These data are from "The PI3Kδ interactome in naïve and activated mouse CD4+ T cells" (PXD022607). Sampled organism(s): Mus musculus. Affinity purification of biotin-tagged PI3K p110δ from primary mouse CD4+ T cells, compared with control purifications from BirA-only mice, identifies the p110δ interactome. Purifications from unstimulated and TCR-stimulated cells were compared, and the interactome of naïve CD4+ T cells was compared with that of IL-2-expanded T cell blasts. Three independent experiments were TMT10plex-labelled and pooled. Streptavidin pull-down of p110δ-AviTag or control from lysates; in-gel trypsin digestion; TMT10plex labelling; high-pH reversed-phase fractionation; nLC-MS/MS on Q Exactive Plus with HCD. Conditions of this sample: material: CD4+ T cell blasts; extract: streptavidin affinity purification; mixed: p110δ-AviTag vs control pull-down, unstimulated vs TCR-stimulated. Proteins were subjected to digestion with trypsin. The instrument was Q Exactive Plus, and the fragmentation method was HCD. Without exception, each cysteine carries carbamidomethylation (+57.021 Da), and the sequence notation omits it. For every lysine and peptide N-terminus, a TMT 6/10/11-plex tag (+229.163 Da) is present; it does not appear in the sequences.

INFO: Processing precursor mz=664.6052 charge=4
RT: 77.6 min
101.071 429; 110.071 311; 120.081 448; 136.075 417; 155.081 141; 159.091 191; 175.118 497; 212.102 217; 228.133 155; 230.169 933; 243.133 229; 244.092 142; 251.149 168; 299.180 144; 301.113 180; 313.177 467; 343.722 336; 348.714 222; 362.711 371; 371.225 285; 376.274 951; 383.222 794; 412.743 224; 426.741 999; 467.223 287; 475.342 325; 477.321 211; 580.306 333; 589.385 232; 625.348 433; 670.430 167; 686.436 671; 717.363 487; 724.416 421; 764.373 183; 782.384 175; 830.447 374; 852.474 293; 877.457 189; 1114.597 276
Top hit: H[+15.9949]IEVQILGDQYGNILHLYER, probability 90%
Mods: oxidation on H1
Formula: C117[13C]4H188N31[15N]O35
Calculated mass: 2654.4019 Da
Intensity explained: 63%
Neutral mass: 2654.392 Da
Residues the ladder does not order: I2-E3, I6-Y11, G12-I14, Y18-E19
Marked peaks: b5^2+ = 426.741, tag ion = 230.169, b1 = 383.222, y1 = 175.118, y5 = 717.363, b3^2+ = 313.177, b3 = 625.348, imm(Q) = 101.071, b4 = 724.416, imm(Y) = 136.075, y6 = 830.447, b4^2+ = 362.711, y4 = 580.306, imm(H) = 110.071, b5 = 852.474, y3 = 467.223, y9 = 1114.597, IE internal = 243.133, GDQ internal = 301.113, LH internal = 251.149, VQ internal = 228.133, DQ internal = 244.092